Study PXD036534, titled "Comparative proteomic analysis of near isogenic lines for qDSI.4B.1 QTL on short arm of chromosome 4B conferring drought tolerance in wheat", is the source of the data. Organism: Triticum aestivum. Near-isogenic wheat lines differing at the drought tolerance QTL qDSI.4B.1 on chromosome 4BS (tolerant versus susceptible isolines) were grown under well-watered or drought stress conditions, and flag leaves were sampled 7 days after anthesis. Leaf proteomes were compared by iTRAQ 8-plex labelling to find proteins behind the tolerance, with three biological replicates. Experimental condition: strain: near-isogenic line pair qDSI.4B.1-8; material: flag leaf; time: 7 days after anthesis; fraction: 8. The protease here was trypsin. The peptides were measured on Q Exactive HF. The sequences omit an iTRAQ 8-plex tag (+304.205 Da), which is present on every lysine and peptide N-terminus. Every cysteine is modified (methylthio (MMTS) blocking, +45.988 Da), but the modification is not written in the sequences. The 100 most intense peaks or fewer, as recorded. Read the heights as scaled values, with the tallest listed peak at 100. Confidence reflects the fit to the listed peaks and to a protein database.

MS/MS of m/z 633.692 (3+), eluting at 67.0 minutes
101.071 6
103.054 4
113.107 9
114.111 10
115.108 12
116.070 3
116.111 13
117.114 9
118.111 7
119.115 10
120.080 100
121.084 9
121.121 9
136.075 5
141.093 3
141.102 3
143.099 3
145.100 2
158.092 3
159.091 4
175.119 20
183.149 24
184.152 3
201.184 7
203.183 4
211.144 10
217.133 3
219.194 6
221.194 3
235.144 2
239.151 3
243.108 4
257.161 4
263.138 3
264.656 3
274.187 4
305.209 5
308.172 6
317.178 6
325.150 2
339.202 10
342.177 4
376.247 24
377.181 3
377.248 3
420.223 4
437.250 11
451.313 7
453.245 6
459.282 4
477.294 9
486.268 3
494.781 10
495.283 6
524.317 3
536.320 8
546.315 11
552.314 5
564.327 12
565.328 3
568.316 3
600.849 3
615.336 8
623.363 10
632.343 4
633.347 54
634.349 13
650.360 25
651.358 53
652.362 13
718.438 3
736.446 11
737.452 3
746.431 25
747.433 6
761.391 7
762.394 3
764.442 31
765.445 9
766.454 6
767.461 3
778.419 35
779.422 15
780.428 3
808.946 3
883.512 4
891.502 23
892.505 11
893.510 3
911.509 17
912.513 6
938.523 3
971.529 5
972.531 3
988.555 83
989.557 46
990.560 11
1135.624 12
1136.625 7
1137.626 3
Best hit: ATSSIFPLQNVYVR - very high
Elemental formula: C80[13C]7H139N22[15N]O24
Labelled peaks: 101.071 immonium Q, 113.107 reporter, 114.111 reporter, 115.108 reporter, 116.111 reporter, 117.114 reporter, 118.111 reporter, 119.115 reporter, 121.121 reporter, 136.075 immonium Y, 158.092 y1-NH3, 175.119 y1, 183.149 PL-CO internal, 184.152 PL-CO internal isotope, 211.144 PL internal, 235.144 VY-CO internal, 243.108 QN internal, 257.161 y2-NH3, 263.138 VY internal, 274.187 y2, 305.209 tag ion, 339.202 PLQ internal, 342.177 QNV internal, 376.247 b1, 377.181 NVY internal, 377.248 b1 isotope, 420.223 y3-NH3, 437.250 y3, 453.245 PLQN internal, 459.282 b2-H2O, 477.294 b2, 486.268 y8-NH3++, 494.781 y8++, 495.283 y8++ isotope, 536.320 y4, 546.315 b3-H2O, 552.314 PLQNV internal, 564.327 b3, 565.328 b3 isotope, 568.316 y9++, 623.363 a4, 650.360 y5, 651.358 b4, 652.362 b4 isotope, 736.446 a5, 737.452 a5 isotope, 746.431 b5-H2O, 747.433 b5-H2O isotope, 761.391 y6-NH3, 762.394 y6-NH3 isotope, 764.442 b5, 765.445 b5 isotope, 766.454 b5 2nd isotope, 767.461 b5 3rd isotope, 778.419 y6, 779.422 y6 isotope, 780.428 y6 2nd isotope, 883.512 a6, 891.502 y7, 892.505 y7 isotope, 893.510 y7 2nd isotope, 911.509 b6, 912.513 b6 isotope, 971.529 y8-NH3, 972.531 y8-NH3 isotope, 988.555 y8, 989.557 y8 isotope, 990.560 y8 2nd isotope, 1135.624 y9, 1136.625 y9 isotope, 1137.626 y9 2nd isotope